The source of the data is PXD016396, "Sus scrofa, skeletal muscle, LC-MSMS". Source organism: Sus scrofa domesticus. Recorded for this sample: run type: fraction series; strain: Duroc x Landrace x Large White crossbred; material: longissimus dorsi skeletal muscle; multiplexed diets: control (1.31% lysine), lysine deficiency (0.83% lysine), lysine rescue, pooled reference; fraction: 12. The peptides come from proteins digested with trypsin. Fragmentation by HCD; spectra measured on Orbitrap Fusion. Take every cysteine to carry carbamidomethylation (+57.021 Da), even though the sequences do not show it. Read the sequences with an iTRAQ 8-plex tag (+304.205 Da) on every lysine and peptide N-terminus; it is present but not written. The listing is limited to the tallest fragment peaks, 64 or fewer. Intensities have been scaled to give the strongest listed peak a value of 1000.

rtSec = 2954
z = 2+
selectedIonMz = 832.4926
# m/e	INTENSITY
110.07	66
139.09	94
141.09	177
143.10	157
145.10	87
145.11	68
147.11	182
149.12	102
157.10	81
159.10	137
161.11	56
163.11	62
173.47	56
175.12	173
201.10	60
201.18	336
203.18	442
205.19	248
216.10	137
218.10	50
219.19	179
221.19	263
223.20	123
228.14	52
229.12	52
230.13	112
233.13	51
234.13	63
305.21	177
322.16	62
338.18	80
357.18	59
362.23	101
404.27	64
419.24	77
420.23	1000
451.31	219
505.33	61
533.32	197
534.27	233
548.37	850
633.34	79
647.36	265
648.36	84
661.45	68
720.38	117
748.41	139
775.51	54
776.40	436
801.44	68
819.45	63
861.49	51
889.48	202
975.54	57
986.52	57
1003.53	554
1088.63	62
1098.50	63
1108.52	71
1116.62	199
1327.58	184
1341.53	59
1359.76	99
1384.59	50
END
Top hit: DINELNLPK
How sure: almost certain, 99%
Could also be: none in contention
Modified residues: only the fixed ones
Chemical formula: C60[13C]14H126N18[15N]2O22
Theoretical neutral mass: 1662.9766 Da
Error: -3.6 ppm
Matched intensity: 44%
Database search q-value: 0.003
Neutral mass: 1662.971 Da
Order not fixed by the main ion series: none
Identified fragments:
357.18 internal INE
420.23 b1
451.31 y1
505.33 a2
533.32 b2
548.37 y2
647.36 b3
661.45 y3
748.41 a4
776.40 b4
861.49 a5
889.48 b5
975.54 a6
1003.53 b6
1116.62 b7